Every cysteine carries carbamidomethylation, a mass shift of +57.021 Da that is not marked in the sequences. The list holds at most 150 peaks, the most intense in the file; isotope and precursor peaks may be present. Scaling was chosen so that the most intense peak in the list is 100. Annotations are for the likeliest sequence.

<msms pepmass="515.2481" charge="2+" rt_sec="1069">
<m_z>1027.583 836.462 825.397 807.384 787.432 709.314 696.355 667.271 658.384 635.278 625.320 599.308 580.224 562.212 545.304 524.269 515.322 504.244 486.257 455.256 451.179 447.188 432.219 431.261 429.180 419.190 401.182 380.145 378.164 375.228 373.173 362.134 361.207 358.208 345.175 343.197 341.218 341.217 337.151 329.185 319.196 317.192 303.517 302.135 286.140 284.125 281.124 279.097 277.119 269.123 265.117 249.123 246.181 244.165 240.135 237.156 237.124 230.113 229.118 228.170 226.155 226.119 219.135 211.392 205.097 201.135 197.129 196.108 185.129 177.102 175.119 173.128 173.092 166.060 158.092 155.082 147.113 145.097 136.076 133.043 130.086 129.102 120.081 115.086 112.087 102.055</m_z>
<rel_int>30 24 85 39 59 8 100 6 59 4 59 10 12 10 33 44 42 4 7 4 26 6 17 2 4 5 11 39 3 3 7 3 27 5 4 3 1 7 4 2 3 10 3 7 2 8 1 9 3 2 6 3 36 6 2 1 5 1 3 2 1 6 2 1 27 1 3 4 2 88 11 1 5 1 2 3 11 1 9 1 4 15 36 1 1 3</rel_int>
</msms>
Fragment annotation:
- Imm-E, 102.055
- Imm-F, 120.081
- y1-H2O, 129.102
- y1-NH3, 130.086
- Imm-Y, 136.076
- int(AT-CO), 145.097
- y1, 147.113
- int(AT-H2O), 155.082
- int(AT), 173.092
- a2, 177.102
- b2, 205.097
- y2-H2O, 228.170
- int(TY-CO), 237.124
- y2, 246.181
- int(FE-CO), 249.123
- int(TY), 265.117
- int(FE), 277.119
- int(YD), 279.097
- int(EAT-H2O), 284.125
- int(EAT), 302.135
- y3-H2O, 343.197
- y3, 361.207
- int(TYD-H2O), 362.134
- int(YDV), 378.164
- int(TYD), 380.145
- int(ATYD), 451.179
- y4, 524.269
- y5, 625.320
- y6, 696.355
- y7-H2O, 807.384
- y7, 825.397
Putative IDs:
1. GFEATYDVK	almost certain, 99%
Modifications: none
Error: +0.2 ppm
Matched intensity: 61%
Residues the ladder does not order: G1-F2

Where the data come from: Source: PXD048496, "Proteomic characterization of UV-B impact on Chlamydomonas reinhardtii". Sample origin: Chlamydomonas reinhardtii. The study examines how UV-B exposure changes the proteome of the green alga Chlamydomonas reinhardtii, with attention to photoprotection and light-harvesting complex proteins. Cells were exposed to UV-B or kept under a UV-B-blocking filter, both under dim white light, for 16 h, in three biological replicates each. Recorded for this sample: material: cells, membrane-enriched pellet; treatment: UV-B; time: 16 h; medium: High Salt Medium. Proteins were proteolysed with trypsin. Acquired on Q Exactive HF.